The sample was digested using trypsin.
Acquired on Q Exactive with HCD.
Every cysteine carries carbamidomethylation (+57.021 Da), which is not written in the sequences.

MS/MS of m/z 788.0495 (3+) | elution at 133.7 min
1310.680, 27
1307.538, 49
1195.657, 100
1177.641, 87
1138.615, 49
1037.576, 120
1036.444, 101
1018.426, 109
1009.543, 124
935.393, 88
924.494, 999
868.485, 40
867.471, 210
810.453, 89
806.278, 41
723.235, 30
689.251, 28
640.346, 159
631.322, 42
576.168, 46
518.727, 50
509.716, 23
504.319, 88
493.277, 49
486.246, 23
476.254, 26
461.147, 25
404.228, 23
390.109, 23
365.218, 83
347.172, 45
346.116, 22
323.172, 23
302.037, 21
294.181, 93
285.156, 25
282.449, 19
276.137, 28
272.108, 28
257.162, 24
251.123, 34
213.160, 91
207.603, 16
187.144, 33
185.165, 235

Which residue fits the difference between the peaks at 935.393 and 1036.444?
Subtraction gives 101.051, which matches the residue mass of threonine (T) (101.048).

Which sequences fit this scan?
IVDDCGGAFTMGTIGGGIFQAFK (almost certain)

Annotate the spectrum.
- 294.181: y2
- 365.218: y3
- 493.277: y4
- 640.346: y5
- 810.453: y7
- 867.471: y8
- 924.494: y9
- 1037.576: y10
- 1138.615: y11
- 1195.657: y12
- 213.160: b2
- 935.393: b9
- 1036.444: b10
- 476.254: y4-NH3
- 1177.641: y12-H2O
- 1018.426: b10-H2O
- 1307.538: b13-H2O
- 185.165: a2
- 276.137: internal FQ
- 285.156: internal IGGG
- 346.116: internal CGGA
- 347.172: internal FQA
- 390.109: internal DCGG

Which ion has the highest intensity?
m/z 924.494: y9, the last 9 residues (GGGIFQAFK), charge 1+.

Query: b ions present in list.
b2, b9 and b10.

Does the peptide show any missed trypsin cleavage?
No site was missed.